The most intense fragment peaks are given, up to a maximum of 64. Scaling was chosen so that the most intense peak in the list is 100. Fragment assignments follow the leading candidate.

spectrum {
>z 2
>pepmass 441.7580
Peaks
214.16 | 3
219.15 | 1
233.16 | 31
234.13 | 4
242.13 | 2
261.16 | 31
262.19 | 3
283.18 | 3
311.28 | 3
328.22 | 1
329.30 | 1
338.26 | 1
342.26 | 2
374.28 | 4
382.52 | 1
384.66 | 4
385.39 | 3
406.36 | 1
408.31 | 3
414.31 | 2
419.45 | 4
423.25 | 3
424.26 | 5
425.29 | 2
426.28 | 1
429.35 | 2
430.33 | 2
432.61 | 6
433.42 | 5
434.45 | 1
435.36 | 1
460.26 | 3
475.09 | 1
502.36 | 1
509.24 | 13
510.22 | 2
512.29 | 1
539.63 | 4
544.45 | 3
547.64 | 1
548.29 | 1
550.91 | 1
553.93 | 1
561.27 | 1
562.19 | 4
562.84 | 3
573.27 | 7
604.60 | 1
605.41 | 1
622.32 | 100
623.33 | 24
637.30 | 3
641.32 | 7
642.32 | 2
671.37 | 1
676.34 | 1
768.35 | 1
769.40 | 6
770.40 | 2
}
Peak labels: a2 at 233.16 | b2 at 261.16 | b3 at 374.28 | y3 at 408.31 | y4 at 509.24 | y4 iso1 at 510.22 | y5 at 622.32 | y5 iso1 at 623.33 | y6 at 769.40 | y6 iso1 at 770.40
Assignment: LFITNFK
Conf.: 0.60

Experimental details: Sample source (organism): Magallana gigas. Sample conditions: material: gill mitochondria; extract: phosphoprotein-enriched mitochondrial proteins. For digestion, trypsin was used. MS2 resolution: low (0.5 m/z tolerance).